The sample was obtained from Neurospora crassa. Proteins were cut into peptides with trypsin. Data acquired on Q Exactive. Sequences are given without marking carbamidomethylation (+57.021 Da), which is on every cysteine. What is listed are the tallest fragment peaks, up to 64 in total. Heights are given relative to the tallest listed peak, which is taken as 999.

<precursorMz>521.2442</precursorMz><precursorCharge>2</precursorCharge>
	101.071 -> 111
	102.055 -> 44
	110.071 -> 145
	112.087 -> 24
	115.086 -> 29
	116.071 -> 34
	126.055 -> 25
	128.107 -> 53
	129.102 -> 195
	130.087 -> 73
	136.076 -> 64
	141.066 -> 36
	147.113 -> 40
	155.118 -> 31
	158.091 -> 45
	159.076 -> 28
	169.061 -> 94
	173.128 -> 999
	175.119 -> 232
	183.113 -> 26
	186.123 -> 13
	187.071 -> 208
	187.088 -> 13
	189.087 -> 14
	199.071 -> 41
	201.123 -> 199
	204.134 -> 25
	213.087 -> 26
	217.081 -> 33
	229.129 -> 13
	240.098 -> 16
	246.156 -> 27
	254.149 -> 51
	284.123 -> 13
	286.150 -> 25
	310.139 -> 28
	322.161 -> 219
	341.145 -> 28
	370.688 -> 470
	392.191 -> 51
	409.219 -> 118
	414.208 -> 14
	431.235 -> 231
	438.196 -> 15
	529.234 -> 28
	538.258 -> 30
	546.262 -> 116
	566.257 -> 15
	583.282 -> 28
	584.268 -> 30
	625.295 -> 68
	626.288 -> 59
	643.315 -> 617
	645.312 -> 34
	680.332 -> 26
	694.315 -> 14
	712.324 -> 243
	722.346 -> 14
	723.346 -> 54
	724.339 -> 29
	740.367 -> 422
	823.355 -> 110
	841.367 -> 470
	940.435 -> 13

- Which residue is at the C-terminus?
  Arginine (R)

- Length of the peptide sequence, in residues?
  A total of 9 residues.

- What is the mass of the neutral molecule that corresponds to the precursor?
  The expression (m/z − 1.00728) × 2 evaluates to 1040.474 Da.

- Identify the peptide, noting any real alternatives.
  1) TVESSEYAR (99%)

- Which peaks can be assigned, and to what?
  a2 173.128; y7 841.367; y6 712.324; y1 175.119; b2 201.123; y3 409.219; y7-H2O 823.355; y5 625.295; imm. Y 136.076; y3-NH3 392.191; y1-NH3 158.091; imm. E 102.055; internal-ES-H2O 199.071; internal-ES 217.081; y4 538.258; y2 246.156; b2-H2O 183.113; imm. R-NH3 112.087; internal-ES-CO 189.087; y6-H2O 694.315; y8 940.435; y2-NH3 229.129

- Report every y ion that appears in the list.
  y1, y2, y3, y4, y5, y6, y7 and y8.

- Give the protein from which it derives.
  Phospho-2-dehydro-3-deoxyheptonate aldolase (aro-8, P80576), residues 355 to 363.

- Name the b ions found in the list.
  b2.